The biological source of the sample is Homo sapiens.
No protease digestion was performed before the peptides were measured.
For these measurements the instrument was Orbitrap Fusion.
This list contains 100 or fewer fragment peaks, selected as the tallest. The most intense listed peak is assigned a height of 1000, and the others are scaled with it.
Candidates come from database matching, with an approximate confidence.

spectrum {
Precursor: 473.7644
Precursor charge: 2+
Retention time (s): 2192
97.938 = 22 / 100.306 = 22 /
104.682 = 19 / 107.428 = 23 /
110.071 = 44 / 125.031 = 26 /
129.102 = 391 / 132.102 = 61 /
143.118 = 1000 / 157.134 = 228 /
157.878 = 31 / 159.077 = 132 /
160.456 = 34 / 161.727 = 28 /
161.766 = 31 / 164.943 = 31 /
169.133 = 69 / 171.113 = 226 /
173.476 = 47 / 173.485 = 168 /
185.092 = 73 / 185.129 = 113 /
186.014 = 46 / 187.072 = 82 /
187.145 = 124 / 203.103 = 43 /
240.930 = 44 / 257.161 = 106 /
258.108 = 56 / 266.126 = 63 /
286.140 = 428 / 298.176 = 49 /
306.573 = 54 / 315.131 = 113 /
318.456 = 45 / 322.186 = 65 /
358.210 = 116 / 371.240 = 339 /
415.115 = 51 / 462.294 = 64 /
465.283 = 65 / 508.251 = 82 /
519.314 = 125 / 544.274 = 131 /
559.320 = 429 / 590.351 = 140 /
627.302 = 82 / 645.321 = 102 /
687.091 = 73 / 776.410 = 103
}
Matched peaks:
- 132.102: y1
- 462.294: y4
- 519.314: y5
- 590.351: y6
- 776.410: y8
- 171.113: b2
- 286.140: b3
- 143.118: a2
- 257.161: internal-AGK
- 258.108: internal-DAA
- 315.131: internal-DAAG
- 358.210: internal-AGKT
Peptide call: GLDAAGKTTI (prob. 99%)
Calculated mass: 945.5131 Da
Precursor neutral mass: 945.514 Da